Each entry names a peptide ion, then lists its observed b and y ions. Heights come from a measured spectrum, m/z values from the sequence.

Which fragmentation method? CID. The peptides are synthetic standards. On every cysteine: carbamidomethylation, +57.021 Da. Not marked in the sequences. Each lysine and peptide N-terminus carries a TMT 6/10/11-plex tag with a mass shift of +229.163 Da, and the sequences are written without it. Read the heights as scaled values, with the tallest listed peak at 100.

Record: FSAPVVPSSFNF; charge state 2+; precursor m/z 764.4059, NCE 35
280.129	2	y2
427.198	1	y3
464.271	1	b2
535.308	9	b3
698.314	79	y6
731.429	12	b5
797.383	10	y7
830.497	100	b6
993.504	6	y9
1014.582	2	b8
1101.614	2	b9
1248.683	5	b10

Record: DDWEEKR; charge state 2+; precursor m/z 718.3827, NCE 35
345.197	23	b1
395.735	1	y4++
460.224	79	b2
488.774	100	y5++
532.377	72	y2
546.288	90	y6++
631.327	27	b6++
646.303	10	b3
661.419	29	y3
775.346	28	b4
790.462	4	y4
904.389	56	b5
976.541	67	y5
1091.568	23	y6
1261.646	17	b6

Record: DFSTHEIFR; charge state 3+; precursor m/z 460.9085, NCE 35
175.119	9	y1
322.187	14	y2
345.197	36	b1
351.190	68	y5++
401.714	15	y6++
409.206	27	b5++
435.271	50	y3
445.230	14	y7++
473.727	33	b6++
492.266	9	b2
518.764	46	y8++
530.269	18	b7++
564.314	100	y4
579.298	15	b3
603.803	22	b8++
680.345	56	b4
701.373	17	y5
802.421	2	y6
817.404	2	b5

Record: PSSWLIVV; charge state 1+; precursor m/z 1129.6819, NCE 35
501.287	3	b3
687.366	20	b4
800.450	54	b5
913.534	100	b6
1012.603	93	b7

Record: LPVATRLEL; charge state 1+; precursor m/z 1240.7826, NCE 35
440.307	3	b2
530.330	3	y4
539.375	11	b3
610.413	14	b4
631.377	3	y5
702.414	5	y6
711.460	10	b5
801.483	1	y7
867.561	28	b6
898.536	19	y8
980.645	10	b7
1109.688	100	b8

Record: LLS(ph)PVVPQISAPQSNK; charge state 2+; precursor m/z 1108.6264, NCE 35
343.254	1	b1
376.276	2	y1
456.338	2	b2
802.462	7	y5
819.458	2	b5
873.499	2	y6
918.526	10	b6
960.531	4	y7
1015.579	100	b7
1073.615	3	y8
1256.722	1	b9
1298.727	23	y10
1397.795	3	y11
1593.916	7	y13

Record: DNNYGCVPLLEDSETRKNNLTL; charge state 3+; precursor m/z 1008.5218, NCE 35
345.197	13	b1
346.234	2	y3
459.240	7	b2
460.277	1	y4
544.343	2	y7++
573.283	31	b3
574.320	5	y5
594.867	38	y8++
659.388	3	y9++
702.904	100	y10++
736.346	19	b4
760.418	24	y11++
793.368	15	b5
824.939	8	y12++
881.481	10	y13++
931.577	76	y6
938.023	7	y14++
953.398	49	b6
986.549	45	y15++
1036.083	15	y16++
1046.994	9	b16++
1052.467	68	b7
1087.678	4	y7
1116.099	4	y17++
1144.609	22	y18++
1149.520	4	b8
1188.726	6	y8
1226.141	12	y19++
1262.604	15	b9
1283.163	21	y20++
1317.769	6	y9
1340.184	25	y21++
1375.688	8	b10
1396.208	1	b20++
1404.801	14	y10
1504.730	12	b11
1519.828	5	y11
1619.757	46	b12
1648.870	4	y12
1761.954	3	y13
1835.832	5	b14
1972.091	8	y15

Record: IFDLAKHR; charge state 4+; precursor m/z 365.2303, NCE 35
156.593	2	y2++
175.119	4	y1
223.817	2	y3+++
247.496	5	y4+++
285.190	100	y5+++
312.178	6	y2
323.533	5	y6+++
335.222	29	y3++
343.254	12	b1
370.740	23	y4++
372.556	2	y7+++
427.282	32	y5++
428.601	4	b7+++
484.796	19	y6++
490.323	10	b2
573.868	2	b6++
605.350	38	b3
718.434	5	b4

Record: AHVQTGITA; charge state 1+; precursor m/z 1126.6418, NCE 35
438.266	18	b2
537.335	26	b3
590.314	1	y6
665.393	33	b4
689.383	3	y7
766.441	18	b5
823.462	38	b6
826.442	17	y8
936.546	100	b7
1037.594	49	b8

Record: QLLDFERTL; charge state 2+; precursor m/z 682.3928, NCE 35
233.150	2	y2
358.229	17	b1
389.251	13	y3
390.698	2	y6++
471.313	14	b2
518.293	2	y4
566.322	26	b7++
584.397	14	b3
616.845	13	b8++
665.362	93	y5
699.424	100	b4
780.389	9	y6
846.492	9	b5
893.473	12	y7
975.535	21	b6
1006.557	16	y8

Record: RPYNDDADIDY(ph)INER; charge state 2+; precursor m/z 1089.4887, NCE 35
386.271	18	b1
418.204	7	y3
501.718	3	y7++
531.289	5	y4
559.232	2	y8++
588.778	3	b8++
645.320	3	b9++
646.387	5	b3
652.264	5	y10++
702.833	5	b10++
760.430	9	b4
766.799	4	y12++
774.318	84	y5
824.348	4	b11++
848.330	3	y13++
875.457	100	b5
889.345	21	y6
896.857	4	y14++
937.912	3	b13++
990.484	91	b6
1002.429	93	y7
1061.521	22	b7
1117.456	5	y8
1176.548	80	b8
1188.493	60	y9
1289.632	10	b9
1303.520	58	y10
1404.659	84	b10
1418.547	4	y11
1532.590	3	y12
1647.689	2	b11
1695.653	7	y13
1760.773	2	b12
1792.706	23	y14
1874.816	2	b13

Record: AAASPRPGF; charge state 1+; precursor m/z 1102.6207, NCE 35
320.160	3	y3
372.244	25	b2
443.282	45	b3
476.262	2	y4
530.314	96	b4
573.314	34	y5
627.366	4	b5
660.346	13	y6
731.383	10	y7
783.467	100	b6
802.421	10	y8
880.520	2	b7
937.542	20	b8